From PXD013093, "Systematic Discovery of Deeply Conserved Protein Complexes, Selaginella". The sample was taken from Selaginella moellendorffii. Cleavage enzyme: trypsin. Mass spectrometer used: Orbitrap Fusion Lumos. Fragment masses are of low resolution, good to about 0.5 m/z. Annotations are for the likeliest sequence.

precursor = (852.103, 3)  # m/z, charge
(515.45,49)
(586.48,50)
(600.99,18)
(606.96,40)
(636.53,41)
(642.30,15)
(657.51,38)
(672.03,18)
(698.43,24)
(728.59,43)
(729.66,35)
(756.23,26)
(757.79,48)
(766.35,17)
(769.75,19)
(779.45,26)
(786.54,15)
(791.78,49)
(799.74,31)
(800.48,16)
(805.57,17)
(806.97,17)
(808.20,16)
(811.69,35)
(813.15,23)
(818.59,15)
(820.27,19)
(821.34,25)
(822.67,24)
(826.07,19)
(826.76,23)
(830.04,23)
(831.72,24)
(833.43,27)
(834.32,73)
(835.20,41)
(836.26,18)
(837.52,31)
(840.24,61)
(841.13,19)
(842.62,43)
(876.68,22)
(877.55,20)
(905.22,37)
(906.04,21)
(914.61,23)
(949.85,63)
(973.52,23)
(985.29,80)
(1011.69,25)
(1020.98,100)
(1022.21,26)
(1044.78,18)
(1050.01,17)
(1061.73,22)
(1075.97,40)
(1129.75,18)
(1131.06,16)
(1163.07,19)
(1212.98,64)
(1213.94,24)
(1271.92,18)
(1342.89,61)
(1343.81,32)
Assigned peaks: 1020.98 b26++; 985.29 b25++; 834.32 y20++; 1212.98 y14; 949.85 b24++; 1342.89 b17; 586.48 y6; 791.78 b20++; 515.45 y5; 728.59 y8; 636.53 b16++; 1075.97 y27++; 606.96 y14++; 657.51 y7; 905.22 b23-H2O++; 1343.81 b17 13C; 799.74 y9; 756.23 b19++; 1011.69 b26-H2O++; 1213.94 y14 13C; 973.52 y11; 1271.92 b16; 672.03 b17++; 1044.78 y12; 1129.75 b14; 600.99 b15++
First choice: FASVPSGGAGGAVAAAAPAASSAAAAPEAAK
Confidence: highly likely
Monoisotopic mass: 2553.2823 Da | Species: Selaginella moellendorffii | Order not shown by the fragments: F1-V4, P5-G11, A12-A14, P18-A19, P27-K31